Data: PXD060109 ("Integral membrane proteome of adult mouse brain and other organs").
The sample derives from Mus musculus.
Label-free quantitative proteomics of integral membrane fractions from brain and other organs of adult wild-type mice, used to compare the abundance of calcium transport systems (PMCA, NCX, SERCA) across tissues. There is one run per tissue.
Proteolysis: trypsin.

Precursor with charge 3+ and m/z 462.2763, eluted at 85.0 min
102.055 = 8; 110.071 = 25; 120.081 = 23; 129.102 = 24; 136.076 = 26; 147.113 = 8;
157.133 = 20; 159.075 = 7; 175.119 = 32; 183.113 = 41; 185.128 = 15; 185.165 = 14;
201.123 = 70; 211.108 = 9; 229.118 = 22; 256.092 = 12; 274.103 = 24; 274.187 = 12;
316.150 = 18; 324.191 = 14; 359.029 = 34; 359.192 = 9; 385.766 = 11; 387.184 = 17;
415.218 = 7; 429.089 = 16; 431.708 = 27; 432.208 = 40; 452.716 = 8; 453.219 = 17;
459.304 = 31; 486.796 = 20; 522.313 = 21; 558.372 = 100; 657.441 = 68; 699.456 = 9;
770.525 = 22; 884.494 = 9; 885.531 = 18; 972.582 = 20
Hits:
1) EVLASDLVVK(+57.02)VR [90%]
Share of listed intensity explained: 63%; Bond coverage: 9 of 11; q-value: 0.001; Order not shown by the fragments: E1-V2, S5-D6
Fragment annotation:
| m/z | ion |
|---|---|
| 102.055 | a1+ |
| 157.133 | int(LA-CO) |
| 159.075 | int(AS) |
| 175.119 | y1+ |
| 185.128 | int(LA) |
| 201.123 | a2+ |
| 211.108 | b2-H2O+ |
| 229.118 | b2+ |
| 256.092 | int(ASD-H2O) |
| 274.103 | int(ASD) |
| 274.187 | y2+ |
| 316.150 | int(SDL) |
| 324.191 | b3-H2O+ |
| 385.766 | y6++ |
| 387.184 | int(LASD) |
| 415.218 | int(SDLV) |
| 459.304 | y3+ |
| 486.796 | y8++ |
| 522.313 | y9++ |
| 558.372 | y4+ |
| 657.441 | y5+ |
| 770.525 | y6+ |
| 972.582 | y8+ |